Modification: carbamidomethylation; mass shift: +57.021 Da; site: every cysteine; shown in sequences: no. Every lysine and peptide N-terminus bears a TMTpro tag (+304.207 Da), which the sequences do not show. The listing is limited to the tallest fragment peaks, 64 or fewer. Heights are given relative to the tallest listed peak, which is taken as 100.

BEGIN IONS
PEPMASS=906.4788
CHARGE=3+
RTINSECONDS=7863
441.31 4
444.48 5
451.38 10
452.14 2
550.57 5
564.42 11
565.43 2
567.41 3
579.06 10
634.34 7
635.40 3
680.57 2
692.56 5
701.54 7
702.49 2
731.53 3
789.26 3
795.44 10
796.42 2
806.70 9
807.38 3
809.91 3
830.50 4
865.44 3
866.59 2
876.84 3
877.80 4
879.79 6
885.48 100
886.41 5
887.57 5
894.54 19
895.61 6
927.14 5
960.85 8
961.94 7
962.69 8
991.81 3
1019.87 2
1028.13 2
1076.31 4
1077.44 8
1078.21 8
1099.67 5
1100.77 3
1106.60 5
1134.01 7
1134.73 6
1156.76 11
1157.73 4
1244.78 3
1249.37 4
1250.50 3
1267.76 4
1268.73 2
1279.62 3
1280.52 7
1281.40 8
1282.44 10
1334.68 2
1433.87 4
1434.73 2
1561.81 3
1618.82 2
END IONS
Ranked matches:
1. M[+15.9949]DIDVPDVEVQGPDWHLK (secure, 99%)
PTMs: oxidation on M1; Precursor mass error: +4.3 ppm; Backbone bonds with an ion: 12 of 17; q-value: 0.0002
Marked peaks: b(5) = 894.54 | y(2) = 564.42 | y(7) = 1156.76 | b(4) = 795.44 | y(1) = 451.38 | y(7)²⁺ = 579.06 | y(11)²⁺ = 806.70 | b(16)²⁺ = 1077.44 | y(3) = 701.54 | b(5) 13C = 895.61 | y(6) = 1099.67 | y(4)²⁺ = 444.48 | y(4) = 887.57 | y(9)²⁺ = 692.56 | b(7) = 1106.60 | y(8)-NH3 = 1267.76 | y(7) 13C = 1157.73 | b(10) = 1433.87 | y(16)²⁺ = 1076.31 | b(2) = 567.41 | b(11) = 1561.81 | y(6) 13C = 1100.77 | b(12)²⁺ = 809.91 | b(4) 13C = 796.42 | y(8)-NH3 13C = 1268.73 | b(9) = 1334.68 | y(3) 13C = 702.49 | y(2) 13C = 565.43 | b(10) 13C = 1434.73 | b(12) = 1618.82

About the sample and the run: Taxonomy: Homo sapiens. Sample details: strain: HEK293A; material: cells; extract: streptavidin pulldown of biotinylated proteins; multiplexed conditions: Galphaq(Q209L)-TurboID, Galphaq(wild type)-TurboID, TurboID-CaaX control. The proteins had been digested by trypsin. Spectra were recorded on Orbitrap Fusion using CID fragmentation. Fragments were measured at unit resolution, so match them within 0.5 m/z.